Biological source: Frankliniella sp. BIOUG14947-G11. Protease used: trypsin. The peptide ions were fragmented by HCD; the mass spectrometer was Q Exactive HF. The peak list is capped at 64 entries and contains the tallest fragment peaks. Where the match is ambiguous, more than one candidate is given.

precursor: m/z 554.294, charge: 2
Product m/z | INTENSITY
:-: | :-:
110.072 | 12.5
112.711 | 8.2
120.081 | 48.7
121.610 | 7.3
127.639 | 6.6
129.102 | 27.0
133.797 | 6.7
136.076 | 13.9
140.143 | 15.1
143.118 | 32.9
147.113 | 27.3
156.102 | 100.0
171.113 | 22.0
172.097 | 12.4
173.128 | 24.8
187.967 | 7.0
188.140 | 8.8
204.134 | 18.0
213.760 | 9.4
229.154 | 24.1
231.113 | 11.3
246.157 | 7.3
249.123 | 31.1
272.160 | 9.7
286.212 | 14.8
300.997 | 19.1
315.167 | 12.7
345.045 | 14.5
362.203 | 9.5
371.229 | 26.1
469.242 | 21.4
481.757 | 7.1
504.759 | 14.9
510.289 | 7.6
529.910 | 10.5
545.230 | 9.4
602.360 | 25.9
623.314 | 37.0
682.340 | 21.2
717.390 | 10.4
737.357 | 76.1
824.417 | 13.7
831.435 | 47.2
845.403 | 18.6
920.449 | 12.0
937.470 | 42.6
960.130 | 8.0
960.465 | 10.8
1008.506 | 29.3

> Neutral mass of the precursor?
Using (m/z − 1.00728) × 2, the mass is 1106.573 Da.

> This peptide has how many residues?
The peptide is 11 residues long.

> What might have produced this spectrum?
1. VAK[Lactyl]NGGFSAGK: 90%

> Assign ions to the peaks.
ion	m/z
immonium F	120.081
y1-H2O	129.102
a2	143.118
y1	147.113
b2	171.113
y2	204.134
int AK[Lactyl]	272.160
int K[Lactyl]N	315.167
y4	362.203
b3	371.229
y9^2	469.242
y10^2	504.759
y7	623.314
y8	737.357
y9-NH3	920.449
y9	937.470
y10	1008.506

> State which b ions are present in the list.
b2 and b3.

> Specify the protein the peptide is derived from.
glutathione transferase (LOC113208988, A0A6J1SUA2, Frankliniella occidentalis), residues 137 to 147.